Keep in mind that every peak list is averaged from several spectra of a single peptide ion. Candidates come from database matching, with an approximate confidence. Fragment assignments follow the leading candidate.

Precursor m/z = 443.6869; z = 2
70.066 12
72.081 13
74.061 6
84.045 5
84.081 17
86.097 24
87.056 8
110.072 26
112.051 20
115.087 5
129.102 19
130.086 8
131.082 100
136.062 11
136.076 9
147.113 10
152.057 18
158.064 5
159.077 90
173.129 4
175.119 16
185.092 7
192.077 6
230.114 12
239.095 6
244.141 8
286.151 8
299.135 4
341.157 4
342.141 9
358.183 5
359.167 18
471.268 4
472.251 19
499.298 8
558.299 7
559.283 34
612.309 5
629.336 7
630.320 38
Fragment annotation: 86.097 [immonium L/I], 131.082 [a_2+], 159.077 [b_2+], 175.119 [y_1+], 230.114 [b_3+], 244.141 [y_2-H3PO4+], 299.135 [b_4-H2O+], 359.167 [y_3-H3PO4+], 472.251 [y_4-H3PO4+], 559.283 [y_5-H3PO4+], 630.320 [y_6-H3PO4+]
Candidate peptides:
#1 SAASLN(deam)S(ph)R - near certain
Modifications: deamidation on N6 and phosphorylation on S7 | Elemental formula: C31H56N11O17P | Matched intensity: 57% | Backbone bonds with an ion: 3 of 7 | Residues the ladder does not order: S1-A2, S4-S7

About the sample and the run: The biological material was derived from Escherichia coli. The technique used to fragment the peptides was HCD.